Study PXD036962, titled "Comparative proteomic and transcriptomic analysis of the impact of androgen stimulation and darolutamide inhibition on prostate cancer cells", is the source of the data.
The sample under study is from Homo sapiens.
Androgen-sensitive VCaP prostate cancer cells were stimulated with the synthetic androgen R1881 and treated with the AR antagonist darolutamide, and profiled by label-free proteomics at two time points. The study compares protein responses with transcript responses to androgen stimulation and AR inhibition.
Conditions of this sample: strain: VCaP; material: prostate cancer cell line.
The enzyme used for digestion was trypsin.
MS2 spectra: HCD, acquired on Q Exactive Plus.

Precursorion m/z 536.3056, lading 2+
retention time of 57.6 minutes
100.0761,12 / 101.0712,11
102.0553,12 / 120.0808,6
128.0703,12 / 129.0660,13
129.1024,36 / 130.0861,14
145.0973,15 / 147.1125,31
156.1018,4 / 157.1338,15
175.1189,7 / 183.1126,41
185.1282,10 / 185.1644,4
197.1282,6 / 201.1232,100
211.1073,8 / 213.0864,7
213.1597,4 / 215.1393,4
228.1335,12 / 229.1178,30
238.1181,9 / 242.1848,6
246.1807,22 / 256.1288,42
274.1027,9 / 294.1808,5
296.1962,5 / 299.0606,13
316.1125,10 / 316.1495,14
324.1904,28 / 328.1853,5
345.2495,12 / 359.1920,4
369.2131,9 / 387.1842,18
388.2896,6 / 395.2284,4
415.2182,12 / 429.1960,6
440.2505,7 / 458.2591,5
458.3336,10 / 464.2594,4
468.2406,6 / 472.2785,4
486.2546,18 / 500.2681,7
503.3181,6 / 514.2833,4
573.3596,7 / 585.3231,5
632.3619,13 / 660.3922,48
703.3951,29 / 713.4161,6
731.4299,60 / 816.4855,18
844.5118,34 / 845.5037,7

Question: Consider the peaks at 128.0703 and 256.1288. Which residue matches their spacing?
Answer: The residue mass of glutamine (Q) is 128.0586, which matches the gap of 128.0585.

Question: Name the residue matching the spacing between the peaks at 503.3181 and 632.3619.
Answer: With a residue mass of 129.0426, glutamate (E) matches the gap of 129.0438.

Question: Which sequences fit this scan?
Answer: (fo)-VQLAEDLKK - high

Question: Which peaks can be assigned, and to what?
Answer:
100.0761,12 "a1" / 101.0712,11 "imm Q"
102.0553,12 "imm E" / 120.0808,6 "?"
128.0703,12 "b1" / 129.0660,13 "?"
129.1024,36 "y1-H2O" / 130.0861,14 "y1-NH3"
145.0973,15 "?" / 147.1125,31 "y1"
156.1018,4 "?" / 157.1338,15 "?"
175.1189,7 "?" / 183.1126,41 "?"
185.1282,10 "?" / 185.1644,4 "?"
197.1282,6 "?" / 201.1232,100 "?"
211.1073,8 "?" / 213.0864,7 "?"
213.1597,4 "?" / 215.1393,4 "?"
228.1335,12 "a2" / 229.1178,30 "?"
238.1181,9 "b2-H2O" / 242.1848,6 "?"
246.1807,22 "?" / 256.1288,42 "b2"
274.1027,9 "?" / 294.1808,5 "?"
296.1962,5 "?" / 299.0606,13 "?"
316.1125,10 "internal AED" / 316.1495,14 "?"
324.1904,28 "?" / 328.1853,5 "?"
345.2495,12 "?" / 359.1920,4 "?"
369.2131,9 "b3" / 387.1842,18 "?"
388.2896,6 "y3" / 395.2284,4 "?"
415.2182,12 "?" / 429.1960,6 "internal LAED"
440.2505,7 "b4" / 458.2591,5 "?"
458.3336,10 "?" / 464.2594,4 "y8-NH3²⁺"
468.2406,6 "?" / 472.2785,4 "?"
486.2546,18 "internal EDLK" / 500.2681,7 "?"
503.3181,6 "y4" / 514.2833,4 "?"
573.3596,7 "?" / 585.3231,5 "?"
632.3619,13 "y5" / 660.3922,48 "?"
703.3951,29 "y6" / 713.4161,6 "?"
731.4299,60 "?" / 816.4855,18 "y7"
844.5118,34 "?" / 845.5037,7 "?"

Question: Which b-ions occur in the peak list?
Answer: b1, b2, b3 and b4.

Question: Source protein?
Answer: Dynamin-like GTPase OPA1, mitochondrial (OPA1, O60313), residues 933 to 941.